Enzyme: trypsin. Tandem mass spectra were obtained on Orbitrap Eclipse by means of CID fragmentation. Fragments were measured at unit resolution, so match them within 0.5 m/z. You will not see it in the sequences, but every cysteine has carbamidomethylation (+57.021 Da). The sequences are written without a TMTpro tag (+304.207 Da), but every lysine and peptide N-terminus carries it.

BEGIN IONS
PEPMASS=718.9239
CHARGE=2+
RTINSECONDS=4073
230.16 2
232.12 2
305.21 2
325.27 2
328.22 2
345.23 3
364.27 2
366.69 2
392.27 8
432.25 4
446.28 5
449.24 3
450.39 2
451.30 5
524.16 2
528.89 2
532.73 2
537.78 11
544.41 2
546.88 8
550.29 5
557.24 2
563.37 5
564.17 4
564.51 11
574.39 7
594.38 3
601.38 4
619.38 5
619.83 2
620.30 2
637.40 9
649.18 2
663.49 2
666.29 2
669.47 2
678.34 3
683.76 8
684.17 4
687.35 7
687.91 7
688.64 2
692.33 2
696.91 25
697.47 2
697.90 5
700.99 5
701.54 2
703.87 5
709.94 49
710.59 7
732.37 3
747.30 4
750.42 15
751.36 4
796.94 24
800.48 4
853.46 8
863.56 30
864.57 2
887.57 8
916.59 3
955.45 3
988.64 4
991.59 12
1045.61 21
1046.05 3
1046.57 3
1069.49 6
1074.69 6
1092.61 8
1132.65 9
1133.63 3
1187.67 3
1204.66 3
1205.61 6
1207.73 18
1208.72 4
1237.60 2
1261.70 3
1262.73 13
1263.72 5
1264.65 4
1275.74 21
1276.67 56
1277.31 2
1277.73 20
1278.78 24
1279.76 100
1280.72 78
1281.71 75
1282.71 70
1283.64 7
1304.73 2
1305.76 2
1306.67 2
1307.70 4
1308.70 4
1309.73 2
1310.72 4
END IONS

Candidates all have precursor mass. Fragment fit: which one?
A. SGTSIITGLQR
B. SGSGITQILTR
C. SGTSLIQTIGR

Option C. b and y ion matches: 13 for A, 7 for B and 19 for C.

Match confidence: near certain, 99%
Labelled peaks:
- 232.12: y2
- 328.22: y3-NH3
- 345.23: y3
- 364.27: a1
- 392.27: b1
- 446.28: y4
- 449.24: b2
- 550.29: b3
- 574.39: y5
- 619.38: b4-H2O
- 637.40: b4
- 687.35: y6
- 709.94: p-H2O++
- 732.37: b5-H2O
- 750.42: b5
- 751.36: b5 isotope
- 800.48: y7
- 863.56: b6
- 864.57: b6 isotope
- 887.57: y8
- 988.64: y9
- 991.59: b7
- 1045.61: y10
- 1074.69: b8-H2O
- 1092.61: b8
- 1187.67: b9-H2O
- 1262.73: b10
- 1263.72: b10 isotope